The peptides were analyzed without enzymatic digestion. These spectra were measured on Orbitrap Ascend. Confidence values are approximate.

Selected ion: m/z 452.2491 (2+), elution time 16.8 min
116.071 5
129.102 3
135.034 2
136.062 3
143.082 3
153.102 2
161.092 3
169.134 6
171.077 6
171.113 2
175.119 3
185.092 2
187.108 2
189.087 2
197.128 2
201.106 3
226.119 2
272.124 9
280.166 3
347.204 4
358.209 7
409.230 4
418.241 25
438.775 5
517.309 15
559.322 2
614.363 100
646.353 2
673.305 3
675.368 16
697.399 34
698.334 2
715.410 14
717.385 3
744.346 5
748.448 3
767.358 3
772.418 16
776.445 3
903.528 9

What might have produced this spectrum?
- STTPVAATR, 0.99

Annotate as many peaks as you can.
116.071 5 unassigned
129.102 3 unassigned
135.034 2 unassigned
136.062 3 unassigned
143.082 3 internal-AA
153.102 2 unassigned
161.092 3 a2
169.134 6 internal-PV-CO
171.077 6 b2-H2O
171.113 2 internal-VA
175.119 3 y1
185.092 2 unassigned
187.108 2 unassigned
189.087 2 b2
197.128 2 internal-PV
201.106 3 unassigned
226.119 2 unassigned
272.124 9 b3-H2O
280.166 3 unassigned
347.204 4 y3
358.209 7 y7^2+
409.230 4 unassigned
418.241 25 y4
438.775 5 unassigned
517.309 15 y5
559.322 2 unassigned
614.363 100 y6
646.353 2 unassigned
673.305 3 unassigned
675.368 16 unassigned
697.399 34 y7-H2O
698.334 2 unassigned
715.410 14 y7
717.385 3 unassigned
744.346 5 unassigned
748.448 3 unassigned
767.358 3 unassigned
772.418 16 unassigned
776.445 3 unassigned
903.528 9 unassigned

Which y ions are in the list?
y1, y3, y4, y5, y6 and y7.

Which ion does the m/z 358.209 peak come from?
Identity of m/z 358.209: y7^2+ - the last 7 residues (TPVAATR), charge 2+.